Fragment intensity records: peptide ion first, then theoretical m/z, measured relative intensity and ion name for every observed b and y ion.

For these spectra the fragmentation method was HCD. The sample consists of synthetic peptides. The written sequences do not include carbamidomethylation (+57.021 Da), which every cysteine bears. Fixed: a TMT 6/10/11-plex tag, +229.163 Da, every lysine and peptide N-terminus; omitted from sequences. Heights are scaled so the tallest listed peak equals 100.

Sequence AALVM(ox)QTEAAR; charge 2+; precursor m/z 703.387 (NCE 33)
175.119	84	y1+
246.156	7	y2+
301.207	80	b1+
317.193	68	y3+
372.244	87	b2+
446.236	11	y4+
485.328	100	b3+
547.283	10	y5+
584.397	85	b4+
675.342	19	y6+
822.377	7	y7+
859.491	8	b6+
921.446	8	y8+
1034.530	5	y9+
1089.581	4	b8+
1105.567	6	y10+
1231.655	4	b10+

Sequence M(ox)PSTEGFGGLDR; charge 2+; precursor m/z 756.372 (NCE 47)
175.119	100	y1+
290.146	6	y2+
377.206	9	b1+
403.230	3	y3+
460.251	5	y4+
517.273	7	y5+
561.290	1	b3+
662.338	1	b4+
664.341	3	y6+
721.363	21	y7+
848.402	1	b6+
850.405	6	y8+
951.453	5	y9+
1038.485	3	y10+
1135.538	8	y11+

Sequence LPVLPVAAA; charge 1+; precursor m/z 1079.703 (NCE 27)
343.254	30	b1+
428.250	19	y5+
440.307	2	b2+
539.375	21	b3+
541.334	5	y6+
652.460	100	b4+
737.456	26	y8+
749.512	3	b5+
848.581	15	b6+
919.618	17	b7+
990.655	15	b8+

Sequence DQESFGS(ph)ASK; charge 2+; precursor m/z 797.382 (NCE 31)
345.197	100	b1+
376.276	57	y1+
463.308	39	y2+
473.256	36	b2+
534.345	41	y3+
602.298	69	b3+
689.330	41	b4+
836.399	28	b5+
893.420	20	b6+
1121.508	7	y8+